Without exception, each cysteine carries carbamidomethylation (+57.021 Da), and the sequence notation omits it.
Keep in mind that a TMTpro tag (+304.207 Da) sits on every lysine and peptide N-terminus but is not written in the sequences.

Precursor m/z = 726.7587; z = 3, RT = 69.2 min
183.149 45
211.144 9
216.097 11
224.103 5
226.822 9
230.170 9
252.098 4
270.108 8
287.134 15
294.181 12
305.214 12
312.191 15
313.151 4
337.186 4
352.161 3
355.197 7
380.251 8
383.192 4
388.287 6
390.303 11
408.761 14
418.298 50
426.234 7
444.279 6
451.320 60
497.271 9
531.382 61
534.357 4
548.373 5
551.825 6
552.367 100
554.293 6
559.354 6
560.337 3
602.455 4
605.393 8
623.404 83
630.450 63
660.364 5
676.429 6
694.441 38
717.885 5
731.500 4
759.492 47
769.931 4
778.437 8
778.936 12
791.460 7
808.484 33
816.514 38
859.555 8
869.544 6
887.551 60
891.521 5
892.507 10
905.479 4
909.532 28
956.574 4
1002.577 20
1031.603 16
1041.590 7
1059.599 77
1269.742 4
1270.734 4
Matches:
  IIVEGAN[Deamidated]GPITNAATK, confident, 99%
Mods: deamidation on N7
Formula: C84[13C]14H166N20[15N]4O30
Calculated mass: 2177.2553 Da
Matched intensity: 88%
Residues whose order the peaks leave open: P9-I10
Peak annotations: y1 +K 451.320 | y2 +T 552.367 | y3 +A 623.404 | y4 +A 694.441 | y5 +N 808.484 | y6 +T 909.532 | y8²⁺ +PI 560.337 | b1 +I 418.298 | b2 +I 531.382 | b3 +V 630.450 | b4 +E 759.492 | b5 +G 816.514 | b6 +A 887.551 | b7 +N[Deamidated] 1002.577 | b8 +G 1059.599 | b10 +PI 1269.742 | y2-H2O 534.357 | y3-H2O 605.393 | y4-H2O 676.429 | y5-NH3 791.460 | y6-H2O 891.521 | y6-NH3 892.507 | y8-NH3²⁺ 551.825 | b6-H2O 869.544 | b8-H2O 1041.590 | a1 390.303 | a3 602.455 | a4 731.500 | a6 859.555 | a8 1031.603 | int(PI-CO) 183.149 | int(PI) 211.144 | int(TN) 216.097 | int(N[Deamidated]GP) 270.108 | int(TNA) 287.134 | int(PIT-H2O) 294.181 | int(PIT) 312.191 | int(N[Deamidated]GPI) 383.192 | int(PITN) 426.234 | int(PITNA) 497.271 | intact tag 305.214 | b10 iso1 1270.734

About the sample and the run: The sample was digested using trypsin. The instrument used was Orbitrap Fusion Lumos.